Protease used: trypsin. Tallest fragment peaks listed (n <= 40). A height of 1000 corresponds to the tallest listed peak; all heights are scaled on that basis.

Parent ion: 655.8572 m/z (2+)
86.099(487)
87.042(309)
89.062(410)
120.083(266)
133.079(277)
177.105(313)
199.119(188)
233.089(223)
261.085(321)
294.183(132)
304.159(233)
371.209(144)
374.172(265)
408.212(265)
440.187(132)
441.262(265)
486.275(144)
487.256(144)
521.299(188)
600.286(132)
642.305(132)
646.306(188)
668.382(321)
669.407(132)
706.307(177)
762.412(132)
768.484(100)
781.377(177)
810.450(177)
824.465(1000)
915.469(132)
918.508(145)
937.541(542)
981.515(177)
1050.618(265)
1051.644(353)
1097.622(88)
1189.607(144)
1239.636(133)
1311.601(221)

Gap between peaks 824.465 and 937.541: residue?
The match is leucine or isoleucine (L/I): gap 113.076, residue mass 113.084.

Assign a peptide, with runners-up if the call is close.
EMLLGVFLNFK, very strong, 99%

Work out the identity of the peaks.
y(7)+ at 824.465, y(8)+ at 937.541, immonium L/I at 86.099, b(2)+ at 261.085, y(5)+ at 668.382, immonium F at 120.083, b(3)+ at 374.172, y(9)+ at 1050.618, y(4)+ at 521.299, b(4)+ at 487.256, y(2)+ at 294.183

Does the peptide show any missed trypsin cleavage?
No missed sites.

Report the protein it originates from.
Nicotinamide-nucleotide amidohydrolase family protein (F7218_04385, A0A7K1P0V0, Helicobacter pylori), residues 142 to 152; number of other genes with the same peptide: 15.

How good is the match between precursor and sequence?
The error is -8.1 ppm, given a calculated m/z of 655.8625.